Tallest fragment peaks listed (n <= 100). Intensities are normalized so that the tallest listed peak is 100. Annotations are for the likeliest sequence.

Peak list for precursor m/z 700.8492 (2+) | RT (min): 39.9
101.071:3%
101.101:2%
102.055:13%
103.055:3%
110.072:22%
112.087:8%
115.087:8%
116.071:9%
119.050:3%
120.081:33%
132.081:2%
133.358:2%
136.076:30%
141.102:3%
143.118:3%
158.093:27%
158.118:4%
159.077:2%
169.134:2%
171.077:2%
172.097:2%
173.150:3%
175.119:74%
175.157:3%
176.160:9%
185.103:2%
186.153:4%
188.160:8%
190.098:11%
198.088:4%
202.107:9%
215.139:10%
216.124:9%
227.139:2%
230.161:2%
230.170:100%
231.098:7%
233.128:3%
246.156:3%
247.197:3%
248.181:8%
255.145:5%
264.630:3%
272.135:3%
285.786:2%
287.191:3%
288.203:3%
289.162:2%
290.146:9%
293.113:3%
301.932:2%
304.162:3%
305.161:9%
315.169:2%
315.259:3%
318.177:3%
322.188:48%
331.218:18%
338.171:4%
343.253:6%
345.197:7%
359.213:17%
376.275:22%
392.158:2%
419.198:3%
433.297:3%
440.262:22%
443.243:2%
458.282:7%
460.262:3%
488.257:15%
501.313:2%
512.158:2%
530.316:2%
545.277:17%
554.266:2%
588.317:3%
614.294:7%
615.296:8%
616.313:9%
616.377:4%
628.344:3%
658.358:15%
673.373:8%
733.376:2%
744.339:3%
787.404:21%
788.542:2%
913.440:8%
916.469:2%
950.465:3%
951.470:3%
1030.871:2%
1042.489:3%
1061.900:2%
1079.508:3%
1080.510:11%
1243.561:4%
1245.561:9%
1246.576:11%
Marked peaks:
175.119  y1
322.188  y2
614.294  y4
913.440  y7
1042.489  y8
359.213  b1
488.257  b2
545.277  b3
658.358  b4
787.404  b5
950.465  b6
1079.508  b7
158.093  y1-NH3
305.161  y2-NH3
331.218  a1
460.262  a2
293.113  int EY
102.055  immonium E
112.087  immonium R-NH3
120.081  immonium F
136.076  immonium Y
230.170  cleaved tag
951.470  b6 isotope
Peptide matches:
1. [TMT6plex]-EEGIEYEFR: 99%
Modifications: a TMT 6/10/11-plex tag on the N-terminus | Formula: C60[13C]4H94N13[15N]O21 | Calculated mass: 1399.6823 Da | Precursor mass error: +1.1 ppm | Bonds covered: 8 of 8 | Organism: Mus musculus | Observed mass: 1399.684 Da

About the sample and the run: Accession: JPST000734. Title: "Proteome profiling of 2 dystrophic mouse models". Sampled organism(s): Mus musculus. Conditions of this sample: strain: C57BL/6 background; material: tibialis anterior muscle; health: mixed: healthy and Duchenne muscular dystrophy models; time: 80 weeks of age; multiplexed genotypes: wild type, mdx, mdx52 (3 mice each); fraction: IEF fraction 21. The sample was digested using trypsin. MS instrument: Q Exactive | fragmentation: HCD.